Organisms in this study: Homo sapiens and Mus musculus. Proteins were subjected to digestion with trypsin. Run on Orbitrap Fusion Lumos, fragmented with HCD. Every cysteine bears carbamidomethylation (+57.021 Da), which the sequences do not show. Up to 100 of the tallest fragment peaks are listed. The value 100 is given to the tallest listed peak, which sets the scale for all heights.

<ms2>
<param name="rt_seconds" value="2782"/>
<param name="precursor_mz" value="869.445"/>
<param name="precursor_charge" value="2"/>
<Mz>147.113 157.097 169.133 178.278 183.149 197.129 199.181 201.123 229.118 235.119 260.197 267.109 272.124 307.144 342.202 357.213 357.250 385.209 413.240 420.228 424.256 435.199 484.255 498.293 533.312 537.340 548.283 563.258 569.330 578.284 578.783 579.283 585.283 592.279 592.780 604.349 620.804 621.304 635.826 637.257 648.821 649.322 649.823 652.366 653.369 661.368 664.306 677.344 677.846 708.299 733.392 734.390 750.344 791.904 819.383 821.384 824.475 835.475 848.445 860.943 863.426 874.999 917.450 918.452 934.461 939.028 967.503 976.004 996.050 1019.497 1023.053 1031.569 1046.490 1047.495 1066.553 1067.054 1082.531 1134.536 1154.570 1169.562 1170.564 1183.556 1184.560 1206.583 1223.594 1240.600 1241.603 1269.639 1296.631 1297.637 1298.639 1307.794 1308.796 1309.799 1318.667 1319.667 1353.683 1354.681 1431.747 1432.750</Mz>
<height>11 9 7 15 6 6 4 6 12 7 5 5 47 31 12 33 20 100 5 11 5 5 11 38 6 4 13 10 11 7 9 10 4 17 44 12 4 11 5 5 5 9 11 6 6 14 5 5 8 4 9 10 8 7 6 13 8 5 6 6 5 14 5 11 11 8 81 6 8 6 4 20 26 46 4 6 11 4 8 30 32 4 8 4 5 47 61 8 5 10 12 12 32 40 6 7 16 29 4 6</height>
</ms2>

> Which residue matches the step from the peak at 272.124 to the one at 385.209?
Peak-to-peak difference 113.085; matches leucine or isoleucine (L/I), residue mass 113.084.

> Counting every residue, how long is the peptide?
Number of residues: 15.

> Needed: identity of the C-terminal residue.
The residue is lysine (K).

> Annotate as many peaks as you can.
147.113 = y1+ +K, 307.144 = y2+ +C, 420.228 = y3+ +I, 533.312 = y4+ +L, 604.349 = y5+ +A, 733.392 = y6+ +E, 967.503 = y8+ +PH, 484.255 = y8++, 1082.531 = y9+ +D, 1169.562 = y10+ +S, 585.283 = y10++, 1240.600 = y11+ +A, 620.804 = y11++, 1353.683 = y12+ +L, 677.344 = y12++, 157.097 = b1+ +[+43.0058]-I, 272.124 = b2+ +D, 385.209 = b3+ +L, 498.293 = b4+ +L, 569.330 = b5+ +A, 1134.536 = b10+, 1318.667 = b12+ +AL, 1431.747 = b13+ +I, 357.213 = a3+, 342.202 = int. DLL, 413.240 = int. DLLA, 435.199 = int. PHEA, 548.283 = int. PHEAL, 661.368 = int. PHEALI, 677.846 = y12++ 13C, 1170.564 = y10+ 13C, 1241.603 = y11+ 13C, 1319.667 = b12+ 13C, 1432.750 = b13+ 13C

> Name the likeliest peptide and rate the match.
[+43.0058]-IDLLASDPHEALICK, probability 0.90

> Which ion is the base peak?
The signal at m/z 385.209 corresponds to b3+, namely the first 3 residues (IDL), charge 1+.

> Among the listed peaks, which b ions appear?
b1, b2, b3, b4, b5, b10, b12 and b13.

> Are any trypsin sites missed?
Count: 0.

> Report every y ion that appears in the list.
y1, y2, y3, y4, y5, y6, y8, y9, y10, y11 and y12.